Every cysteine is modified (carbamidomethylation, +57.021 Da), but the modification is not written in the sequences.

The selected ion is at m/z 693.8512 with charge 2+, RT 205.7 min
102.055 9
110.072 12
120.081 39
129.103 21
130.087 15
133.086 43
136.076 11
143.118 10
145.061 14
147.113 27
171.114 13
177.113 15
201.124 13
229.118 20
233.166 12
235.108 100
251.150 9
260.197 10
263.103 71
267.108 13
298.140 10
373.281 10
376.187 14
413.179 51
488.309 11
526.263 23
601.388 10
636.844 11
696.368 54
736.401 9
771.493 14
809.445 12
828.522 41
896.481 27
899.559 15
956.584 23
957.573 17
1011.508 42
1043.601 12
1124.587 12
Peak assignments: y3 at 413.179 | y4 at 526.263 | y6 at 696.368 | y7 at 809.445 | y8 at 896.481 | y9 at 1011.508 | y10 at 1124.587 | b2 at 263.103 | b3 at 376.187 | a2 at 235.108 | int(LG-CO) at 143.118 | int(LG) at 171.114 | int(SL) at 201.124 | int(ID) at 229.118 | int(LH) at 251.150 | int(HE) at 267.108 | immonium E at 102.055 | immonium H at 110.072 | immonium F at 120.081
Assignment: DFIDSLGLLHEQ, probability 99%
Modifications: none
Formula: C62H95N15O21
Calculated mass: 1385.6827 Da
Bond coverage: 7 of 11
Residues whose order the peaks leave open: D1-F2, G7-L8, H10-Q12

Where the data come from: The sample comes from Homo sapiens. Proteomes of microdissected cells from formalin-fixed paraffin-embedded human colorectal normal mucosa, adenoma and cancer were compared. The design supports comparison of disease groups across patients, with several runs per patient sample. Conditions of this sample: material: colorectal tissue, microdissected cells (FFPE); clinical group: adenoma. Fragmentation: HCD.